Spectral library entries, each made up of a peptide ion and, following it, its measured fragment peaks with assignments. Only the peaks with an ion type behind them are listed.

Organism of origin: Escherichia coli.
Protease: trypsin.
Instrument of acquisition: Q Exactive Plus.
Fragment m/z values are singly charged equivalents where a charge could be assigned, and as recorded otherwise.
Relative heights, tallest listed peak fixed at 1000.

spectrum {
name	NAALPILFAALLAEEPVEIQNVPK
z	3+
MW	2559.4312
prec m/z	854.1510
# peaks
102.055   25 imm E
120.081   52 imm F
129.102   49 y1-H2O
158.092   127 a2
169.133   42 internal-PV-CO
183.149   21 internal-LP-CO
185.128   34 internal-AL
186.087   460 b2
197.129   35 internal-PV
201.086   61 internal-AE
211.144   59 internal-LP
226.154   21 y2-H2O
229.130   131 a3
240.098   42 b3-NH3
244.165   323 y2
257.124   810 b3
259.093   25 internal-EE
324.228   73 internal-LPI
326.170   27 internal-EPV
370.208   248 b4
403.234   26 internal-LFAA
457.277   74 y4
471.297   63 internal-PILF
542.330   65 internal-PILFA
567.311   33 internal-PVEIQ
613.370   159 internal-PILFAA
681.356   35 internal-PVEIQN
827.457   106 y7
840.498   31 b8
911.535   110 b9
926.521   32 y8
965.542   25 b10-NH3
982.570   118 b10
1023.582   1000 y9
1095.657   75 b11
1152.624   194 y10
1208.732   33 b12
1281.661   157 y11
1352.705   320 y12
1465.778   96 y13
}
Confidence in the match: 99%

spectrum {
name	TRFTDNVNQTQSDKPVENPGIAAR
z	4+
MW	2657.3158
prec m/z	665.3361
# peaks
175.119   195 y1
292.680   996 y6²⁺
317.194   241 y3
487.296   218 y5
584.350   934 y6
621.302   258 b5
677.353   142 y13²⁺
698.394   168 y7
732.884   220 y14-NH3²⁺
735.338   1000 b6
741.398   164 y14²⁺
834.408   267 b7
948.444   150 b8
1023.546   674 y10
1582.810   779 y15
}
Confidence in the match: 99%

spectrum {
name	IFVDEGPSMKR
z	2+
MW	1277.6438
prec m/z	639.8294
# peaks
120.081   146 imm F
175.119   50 y1
215.102   11 internal-VD
233.165   305 a2
261.160   427 b2
303.214   10 y2
360.230   22 b3
402.707   51 y7²⁺
460.217   25 y8²⁺
475.253   15 b4
491.213   13 internal-FVDE
618.339   80 y5
675.362   201 y6
804.404   185 y7
919.429   394 y8
1018.499   696 y9
1165.562   296 y10
1278.648   1000 precursor
}
Confidence in the match: 99%

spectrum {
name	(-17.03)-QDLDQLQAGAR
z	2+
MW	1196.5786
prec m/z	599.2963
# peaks
101.071   28 imm Q
175.119   190 y1
229.120   36 internal-DL
244.094   233 internal-DQ
303.179   316 y3
312.155   88 a3
340.150   263 b3
357.179   61 internal-LDQ
374.215   585 y4
455.178   439 b4
472.204   176 internal-DLDQ
485.245   135 y5-NH3
502.274   1000 y5
565.225   36 b5-H2O
583.238   317 b5
615.357   738 y6
696.319   143 b6
726.387   68 y7-NH3
743.416   357 y7
858.439   225 y8
}
Confidence in the match: 99%